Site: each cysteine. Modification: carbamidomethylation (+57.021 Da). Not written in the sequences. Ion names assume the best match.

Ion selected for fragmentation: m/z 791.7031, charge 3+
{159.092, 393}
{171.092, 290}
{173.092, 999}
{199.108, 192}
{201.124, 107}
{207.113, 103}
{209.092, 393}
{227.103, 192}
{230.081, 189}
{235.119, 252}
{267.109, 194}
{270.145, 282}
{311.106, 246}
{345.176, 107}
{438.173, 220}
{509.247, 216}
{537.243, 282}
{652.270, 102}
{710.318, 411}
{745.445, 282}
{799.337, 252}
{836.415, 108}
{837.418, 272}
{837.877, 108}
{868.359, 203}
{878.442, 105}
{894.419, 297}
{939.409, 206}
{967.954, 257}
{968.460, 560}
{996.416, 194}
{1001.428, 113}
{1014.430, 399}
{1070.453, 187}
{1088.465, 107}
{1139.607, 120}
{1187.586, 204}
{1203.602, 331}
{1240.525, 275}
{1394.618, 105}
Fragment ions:
173.092  y2 +PG
968.460  y17^2+
438.173  b4
537.243  b5 +V
652.270  b6 +D
799.337  b7 +F
1014.430  b9 +SQ
1240.525  b11 +PE
837.877  b15^2+
894.419  b16^2+ +L
967.954  b17^2+ +F
868.359  b8-H2O
996.416  b9-H2O
509.247  a5
199.108  int(PE-CO)
201.124  int(TV)
209.092  int(PE-H2O)
227.103  int(PE)
235.119  int(PH)
267.109  int(HE)
Interpretation: GQDHVDFSQPEPHTVLFHEPG
Confidence: 0.99
PTMs: none | Formula: C106H149N29O34 | Error: +2.2 ppm | Backbone bonds with an ion: 10 of 20 | From protein: Semaphorin-7A (Sema7a, Q9QUR8) | Location: 60-80 | Taxon: Mus musculus | Observed mass: 2372.087 Da | Residues whose order the peaks leave open: G1-H4, S8-Q9, P10-E11, P12-V15, H18-E19, P20-G21

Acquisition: Keep in mind that nobody digested this sample with a protease before measuring it. Mass spectrometer: Q Exactive.